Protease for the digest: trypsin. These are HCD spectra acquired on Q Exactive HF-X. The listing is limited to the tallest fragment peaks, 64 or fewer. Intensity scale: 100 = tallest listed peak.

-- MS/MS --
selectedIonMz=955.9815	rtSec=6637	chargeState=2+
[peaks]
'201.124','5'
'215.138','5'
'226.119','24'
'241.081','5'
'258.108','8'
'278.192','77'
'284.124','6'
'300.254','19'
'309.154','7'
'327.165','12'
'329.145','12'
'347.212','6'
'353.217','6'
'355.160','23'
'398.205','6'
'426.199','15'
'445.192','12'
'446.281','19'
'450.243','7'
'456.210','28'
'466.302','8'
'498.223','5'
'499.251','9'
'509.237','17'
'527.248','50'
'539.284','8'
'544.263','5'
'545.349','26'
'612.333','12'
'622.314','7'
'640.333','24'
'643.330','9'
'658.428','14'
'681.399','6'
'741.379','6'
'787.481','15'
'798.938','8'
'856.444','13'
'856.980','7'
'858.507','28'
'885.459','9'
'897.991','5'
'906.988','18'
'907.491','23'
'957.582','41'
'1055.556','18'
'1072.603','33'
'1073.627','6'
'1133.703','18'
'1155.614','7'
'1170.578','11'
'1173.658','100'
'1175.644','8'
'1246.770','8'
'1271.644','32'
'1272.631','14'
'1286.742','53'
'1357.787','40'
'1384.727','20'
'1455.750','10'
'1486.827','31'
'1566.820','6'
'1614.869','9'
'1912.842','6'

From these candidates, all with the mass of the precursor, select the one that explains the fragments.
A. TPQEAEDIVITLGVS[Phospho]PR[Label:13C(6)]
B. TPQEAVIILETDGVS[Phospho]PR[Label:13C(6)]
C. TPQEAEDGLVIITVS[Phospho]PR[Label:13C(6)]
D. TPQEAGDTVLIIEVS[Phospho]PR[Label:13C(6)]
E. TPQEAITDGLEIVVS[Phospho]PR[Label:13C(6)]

Candidate E.

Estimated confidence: 99%
Ion assignments:
1173.658  y11-H3PO4
278.192  y2
1286.742  y12-H3PO4
527.248  b5
957.582  y9-H3PO4
1357.787  y13-H3PO4
1072.603  y10-H3PO4
1271.644  y11
1486.827  y14-H3PO4
456.210  b4
545.349  y5-H3PO4
640.333  b6
226.119  internal PQ
355.160  internal PQE
907.491  prec-H3PO4++ isotope
1384.727  y12
446.281  y4-H3PO4
1055.556  y9
906.988  prec-H3PO4++
509.237  b5-H2O
426.199  internal PQEA
787.481  y7-H3PO4
658.428  y6-H3PO4
327.165  b3
612.333  a6
329.145  internal QEA
445.192  y3
1170.578  y10
1455.750  y13
1614.869  y15-H3PO4
885.459  y7
643.330  y5
499.251  a5
258.108  internal QE
539.284  internal PQEAI
622.314  b6-H2O
309.154  b3-H2O
741.379  b7
347.212  y3-H3PO4
544.263  y4
215.138  internal IT